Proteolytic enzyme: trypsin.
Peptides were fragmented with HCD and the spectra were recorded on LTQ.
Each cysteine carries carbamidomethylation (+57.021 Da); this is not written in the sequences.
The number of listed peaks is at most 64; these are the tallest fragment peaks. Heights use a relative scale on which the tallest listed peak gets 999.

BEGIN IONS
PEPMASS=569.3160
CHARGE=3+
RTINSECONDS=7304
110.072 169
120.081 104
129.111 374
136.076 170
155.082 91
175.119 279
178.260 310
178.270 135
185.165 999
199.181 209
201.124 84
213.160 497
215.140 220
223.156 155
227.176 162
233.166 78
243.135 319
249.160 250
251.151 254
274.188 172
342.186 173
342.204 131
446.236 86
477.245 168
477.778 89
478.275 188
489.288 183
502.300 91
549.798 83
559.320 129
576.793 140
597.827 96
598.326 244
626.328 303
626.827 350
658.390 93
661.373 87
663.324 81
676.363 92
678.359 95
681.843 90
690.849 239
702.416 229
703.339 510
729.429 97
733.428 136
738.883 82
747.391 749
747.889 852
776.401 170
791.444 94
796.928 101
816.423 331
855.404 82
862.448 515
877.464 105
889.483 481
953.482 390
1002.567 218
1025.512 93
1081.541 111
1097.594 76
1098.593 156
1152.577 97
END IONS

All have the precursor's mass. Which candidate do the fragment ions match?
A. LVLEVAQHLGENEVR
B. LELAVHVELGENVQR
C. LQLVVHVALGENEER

It is A, LVLEVAQHLGENEVR.

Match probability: 0.99
Annotated peaks: immonium H 110.072; y1 175.119; a2 185.165; b2 213.160; y2 274.188; internal VLE 342.204; y8++ 477.245; b9++ 502.300; y10++ 576.793; y11++ 626.328; y11++ M+1 626.827; y12-H2O++ 681.843; y12++ 690.849; y6 703.339; y13-NH3++ 738.883; y13++ 747.391; y13++ M+1 747.889; y14++ 796.928; y7 816.423; y8 953.482; y9 1081.541; y10 1152.577